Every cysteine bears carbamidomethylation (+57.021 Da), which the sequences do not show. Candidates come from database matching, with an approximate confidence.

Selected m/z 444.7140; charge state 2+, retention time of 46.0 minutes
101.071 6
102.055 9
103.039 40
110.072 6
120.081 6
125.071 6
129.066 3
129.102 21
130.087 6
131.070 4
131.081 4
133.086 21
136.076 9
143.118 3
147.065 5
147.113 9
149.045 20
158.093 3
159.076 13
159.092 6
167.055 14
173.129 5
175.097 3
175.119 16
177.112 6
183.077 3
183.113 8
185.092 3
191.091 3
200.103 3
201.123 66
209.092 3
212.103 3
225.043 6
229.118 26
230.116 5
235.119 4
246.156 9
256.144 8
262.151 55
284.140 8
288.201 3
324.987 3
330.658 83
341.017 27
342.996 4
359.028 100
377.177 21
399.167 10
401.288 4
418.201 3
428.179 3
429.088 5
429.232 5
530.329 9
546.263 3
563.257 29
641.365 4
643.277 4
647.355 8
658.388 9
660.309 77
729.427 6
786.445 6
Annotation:
102.055 → E immonium
158.093 → y1-17
159.092 → W immonium
175.119 → y1
201.123 → a2
229.118 → b2
256.144 → int(PW-28)
262.151 → y2
284.140 → int(PW)
330.658 → y5(2+)
377.177 → y3
399.167 → int(PWD)
563.257 → y4
643.277 → y5-17
660.309 → y5
Assignment: VEPWDSR, secure, 98%
Error: -0.3 ppm; Explained intensity: 48%; Bond coverage: 5 of 6; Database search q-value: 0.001

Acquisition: Proteins were digested with trypsin. Fragmentation by HCD; spectra measured on Q Exactive HF.